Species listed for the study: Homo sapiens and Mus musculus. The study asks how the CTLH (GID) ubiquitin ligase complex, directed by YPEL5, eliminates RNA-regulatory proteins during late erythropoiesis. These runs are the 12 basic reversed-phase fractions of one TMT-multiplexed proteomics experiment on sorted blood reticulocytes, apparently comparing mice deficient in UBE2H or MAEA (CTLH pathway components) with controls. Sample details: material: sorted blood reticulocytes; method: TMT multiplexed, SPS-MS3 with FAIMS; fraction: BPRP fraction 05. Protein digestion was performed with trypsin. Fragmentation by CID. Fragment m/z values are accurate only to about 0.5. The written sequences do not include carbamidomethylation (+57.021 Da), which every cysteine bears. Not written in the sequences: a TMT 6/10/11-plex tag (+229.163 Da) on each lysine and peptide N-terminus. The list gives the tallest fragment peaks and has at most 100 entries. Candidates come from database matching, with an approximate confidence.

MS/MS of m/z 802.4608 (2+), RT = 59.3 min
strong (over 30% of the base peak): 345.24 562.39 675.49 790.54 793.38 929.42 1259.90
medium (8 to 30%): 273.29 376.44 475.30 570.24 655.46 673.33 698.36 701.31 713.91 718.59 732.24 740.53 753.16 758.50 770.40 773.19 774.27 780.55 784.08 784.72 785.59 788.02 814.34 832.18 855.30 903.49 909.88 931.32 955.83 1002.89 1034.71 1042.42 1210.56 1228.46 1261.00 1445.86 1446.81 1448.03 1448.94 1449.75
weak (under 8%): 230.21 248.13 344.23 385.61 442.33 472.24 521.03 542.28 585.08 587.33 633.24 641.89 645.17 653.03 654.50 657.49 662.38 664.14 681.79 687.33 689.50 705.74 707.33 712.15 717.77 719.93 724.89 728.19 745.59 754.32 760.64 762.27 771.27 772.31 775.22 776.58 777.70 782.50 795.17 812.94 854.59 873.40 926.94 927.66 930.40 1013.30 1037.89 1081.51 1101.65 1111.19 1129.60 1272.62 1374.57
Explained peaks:
376.44	y1+
475.30	y2+
562.39	y3+
675.49	y4+
790.54	y5+
903.49	y6+
1034.71	y7+
1259.90	y9+
345.24	b1+
442.33	b2+
570.24	b3+
701.31	b4+
814.34	b5+
929.42	b6+
1042.42	b7+
1129.60	b8+
1228.46	b9+
657.49	y4-H2O+
1210.56	b9-H2O+
542.28	a3+
673.33	a4+
793.38	precursor-H2O++
930.40	b6+ 13C
1261.00	y9+ 13C
Putative IDs:
1) DPQMIDISVK (99%)
Mods: only the fixed ones; Elemental formula: C65[13C]8H124N14[15N]2O21S; Calculated monoisotopic mass: 1602.9057 Da; Precursor mass error: +0.9 ppm; Share of listed intensity explained: 53%; Bonds covered: 9 of 9; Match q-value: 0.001; Taxon: Mus musculus; Observed mass: 1602.907 Da